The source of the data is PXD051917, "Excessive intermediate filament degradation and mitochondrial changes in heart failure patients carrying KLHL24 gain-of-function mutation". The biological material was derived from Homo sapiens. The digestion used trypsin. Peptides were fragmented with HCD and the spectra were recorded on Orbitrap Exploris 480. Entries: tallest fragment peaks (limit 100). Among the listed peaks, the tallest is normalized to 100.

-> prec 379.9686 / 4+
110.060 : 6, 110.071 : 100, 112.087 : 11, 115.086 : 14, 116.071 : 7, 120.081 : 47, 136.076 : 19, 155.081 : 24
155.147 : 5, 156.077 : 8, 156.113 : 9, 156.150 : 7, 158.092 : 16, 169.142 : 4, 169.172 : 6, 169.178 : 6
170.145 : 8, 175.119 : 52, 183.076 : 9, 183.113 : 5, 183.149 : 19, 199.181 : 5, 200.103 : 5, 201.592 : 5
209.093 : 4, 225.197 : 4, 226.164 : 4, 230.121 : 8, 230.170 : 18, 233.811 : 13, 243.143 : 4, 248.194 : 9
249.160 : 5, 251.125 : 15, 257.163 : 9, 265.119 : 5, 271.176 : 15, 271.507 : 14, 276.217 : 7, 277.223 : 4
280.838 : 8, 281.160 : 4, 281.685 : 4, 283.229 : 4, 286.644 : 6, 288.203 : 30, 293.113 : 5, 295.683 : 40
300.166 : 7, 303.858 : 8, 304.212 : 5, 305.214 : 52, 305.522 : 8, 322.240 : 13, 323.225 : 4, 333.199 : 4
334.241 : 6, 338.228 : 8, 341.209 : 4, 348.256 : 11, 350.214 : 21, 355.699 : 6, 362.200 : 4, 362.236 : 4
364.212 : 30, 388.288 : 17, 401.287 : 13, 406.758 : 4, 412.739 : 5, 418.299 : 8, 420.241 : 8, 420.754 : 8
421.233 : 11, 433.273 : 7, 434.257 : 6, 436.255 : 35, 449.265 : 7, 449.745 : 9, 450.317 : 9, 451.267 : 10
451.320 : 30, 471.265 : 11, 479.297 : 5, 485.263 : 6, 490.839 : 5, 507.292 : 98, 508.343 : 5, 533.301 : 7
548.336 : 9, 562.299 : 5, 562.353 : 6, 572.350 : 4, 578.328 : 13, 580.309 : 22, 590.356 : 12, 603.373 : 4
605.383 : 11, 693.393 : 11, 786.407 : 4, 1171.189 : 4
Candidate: (tmtpro)-ERHPLEYLR
ID confidence: 0.99
Modifications: a TMTpro tag on the N-terminus
Formula: C62[13C]7H110N18[15N]2O18
Calculated monoisotopic mass: 1515.8483 Da
Matched intensity: 36%
Bonds covered: 8 of 8
Protein: Asparaginyl-tRNA synthetase (NARS2, Q96I59)
Protein positions: 132-140
Species: Homo sapiens
Precursor neutral mass: 1515.845 Da
Order not shown by the fragments: none
Ions assigned:
y1 +R 175.119
y2 +L 288.203
y3 +Y 451.267
y4 +E 580.309
y5 +L 693.393
b1 +(tmtpro)-E 434.257
b2 +R 590.356
b2^2 295.683
b3^2 +H 364.212
b3^3 243.143
b4^2 +P 412.739
y1-NH3 158.092
y2-NH3 271.176
y4-H2O 562.299
y8-H2O^2 533.301
b2-H2O 572.350
b3-NH3^2 355.699
immonium H 110.071
immonium R-NH3 112.087
immonium Y 136.076
whole tag 305.214